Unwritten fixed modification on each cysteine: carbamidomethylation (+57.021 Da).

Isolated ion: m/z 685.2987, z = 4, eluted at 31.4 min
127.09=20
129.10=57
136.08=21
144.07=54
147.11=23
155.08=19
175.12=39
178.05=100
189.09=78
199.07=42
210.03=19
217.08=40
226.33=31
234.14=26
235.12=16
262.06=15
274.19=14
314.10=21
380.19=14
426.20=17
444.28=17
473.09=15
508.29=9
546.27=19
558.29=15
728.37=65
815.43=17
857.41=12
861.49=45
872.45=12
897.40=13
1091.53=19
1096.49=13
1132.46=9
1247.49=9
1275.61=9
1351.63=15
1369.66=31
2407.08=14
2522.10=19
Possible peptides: {"DTDSTGSPDRDGMQPSPHEPPYHSK": 0.90}
PTMs: none; Monoisotopic mass: 2737.1674 Da; Error: -0.6 ppm; Intensity explained: 45%; Bond coverage: 8 of 24; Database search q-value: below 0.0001; Source protein: SH3-containing GRB2-like protein 3-interacting protein 1 (Sgip1, P0DJJ3); Location: 21-45; Organism: Rattus norvegicus; Neutral mass: 2737.166 Da
Peaks accounted for: y1-H2O (129.10) | immonium Y (136.08) | y1 (147.11) | a2 (189.09) | b2-H2O (199.07) | b2 (217.08) | y2 (234.14) | b3-H2O (314.10) | y9++ (546.27) | y6 (728.37) | y7 (857.41) | y9 (1091.53) | y11 (1275.61) | y22 (2407.08) | y23 (2522.10)

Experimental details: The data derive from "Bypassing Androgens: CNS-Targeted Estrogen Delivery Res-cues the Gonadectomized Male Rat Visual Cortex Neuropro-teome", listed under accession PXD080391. Sample origin: Rattus norvegicus. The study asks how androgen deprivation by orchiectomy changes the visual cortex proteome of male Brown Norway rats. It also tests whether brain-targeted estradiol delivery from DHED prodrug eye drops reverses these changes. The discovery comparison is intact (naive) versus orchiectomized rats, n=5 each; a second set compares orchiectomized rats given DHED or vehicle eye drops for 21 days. Conditions of this sample: strain: Brown Norway; material: visual cortex; treatment: orchiectomy. Proteins were digested with trypsin. Acquisition was done on Orbitrap Exploris 480.